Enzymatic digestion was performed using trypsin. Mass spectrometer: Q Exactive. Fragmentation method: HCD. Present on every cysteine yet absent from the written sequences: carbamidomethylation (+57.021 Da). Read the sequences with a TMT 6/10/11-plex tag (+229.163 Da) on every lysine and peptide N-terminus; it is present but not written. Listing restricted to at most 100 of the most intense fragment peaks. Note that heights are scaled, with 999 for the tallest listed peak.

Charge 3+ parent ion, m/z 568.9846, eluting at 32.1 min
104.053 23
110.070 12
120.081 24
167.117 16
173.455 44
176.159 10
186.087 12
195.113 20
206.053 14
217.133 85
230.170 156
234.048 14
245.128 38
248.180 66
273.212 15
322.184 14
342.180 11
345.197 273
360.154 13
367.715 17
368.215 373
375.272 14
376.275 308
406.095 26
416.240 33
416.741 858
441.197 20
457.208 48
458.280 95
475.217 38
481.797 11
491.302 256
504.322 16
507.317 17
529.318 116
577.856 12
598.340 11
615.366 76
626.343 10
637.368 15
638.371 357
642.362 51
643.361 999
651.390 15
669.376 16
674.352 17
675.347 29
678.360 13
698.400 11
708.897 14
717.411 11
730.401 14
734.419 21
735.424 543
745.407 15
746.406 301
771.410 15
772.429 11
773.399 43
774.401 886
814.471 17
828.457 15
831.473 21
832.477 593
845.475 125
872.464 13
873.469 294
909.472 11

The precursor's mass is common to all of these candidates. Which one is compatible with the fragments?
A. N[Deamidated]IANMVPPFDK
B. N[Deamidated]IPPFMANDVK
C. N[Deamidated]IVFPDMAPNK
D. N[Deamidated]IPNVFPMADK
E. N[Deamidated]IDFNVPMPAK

A.

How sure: secure, 99%
Interpreted peaks: 104.053 is Imm-M, 120.081 is Imm-F, 167.117 is internal PP-28, 186.087 is internal AN, 195.113 is internal PP, 217.133 is internal PF-28, 230.170 is whole tag, 245.128 is internal PF, 342.180 is internal PPF, 345.197 is b1, 360.154 is internal PFD, 368.215 is y4^2, 376.275 is y1, 416.741 is y5^2, 457.208 is internal PPFD, 458.280 is b2, 491.302 is y2, 529.318 is b3, 615.366 is a4, 638.371 is y3, 643.361 is b4, 717.411 is y4-18, 735.424 is y4, 746.406 is a5, 774.401 is b5, 814.471 is y5-18, 832.477 is y5, 845.475 is a6, 873.469 is b6